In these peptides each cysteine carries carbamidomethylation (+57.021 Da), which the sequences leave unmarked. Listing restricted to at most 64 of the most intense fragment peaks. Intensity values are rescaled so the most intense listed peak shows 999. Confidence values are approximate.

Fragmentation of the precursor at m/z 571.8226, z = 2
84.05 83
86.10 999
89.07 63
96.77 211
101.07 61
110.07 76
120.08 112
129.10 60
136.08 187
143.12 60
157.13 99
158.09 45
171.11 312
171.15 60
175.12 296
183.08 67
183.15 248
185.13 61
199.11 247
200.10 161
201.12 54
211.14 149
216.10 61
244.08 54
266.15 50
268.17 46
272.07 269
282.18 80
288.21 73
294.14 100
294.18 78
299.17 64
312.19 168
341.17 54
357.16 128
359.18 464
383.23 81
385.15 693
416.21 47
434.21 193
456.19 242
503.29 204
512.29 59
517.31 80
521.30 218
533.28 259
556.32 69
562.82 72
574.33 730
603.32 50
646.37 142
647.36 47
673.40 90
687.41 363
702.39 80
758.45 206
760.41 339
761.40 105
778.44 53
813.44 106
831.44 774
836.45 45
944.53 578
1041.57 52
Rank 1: TPLANLVGW(ox)R
Certainty: likely
Precursor neutral mass: 1141.631 Da
Labelled peaks:
86.10	immonium L/I
157.13	int(LA-CO)
158.09	y1-NH3
171.11	a2
175.12	y1
183.15	int(PL-CO)
185.13	int(LA)
199.11	b2
211.14	int(PL)
282.18	int(PLA)
294.18	b3-H2O
299.17	int(LAN)
312.19	b3
359.18	y2-H2O
383.23	b4
416.21	y3-H2O
434.21	y3
521.30	y9++
533.28	y4
562.82	precursor-H2O++
646.37	y5
760.41	y6
831.44	y7
944.53	y8

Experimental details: Recorded for this sample: organism: Synechococcus; treatment: cyanophage infection. Peptides were generated by digestion with trypsin. Measured on Q Exactive (HCD).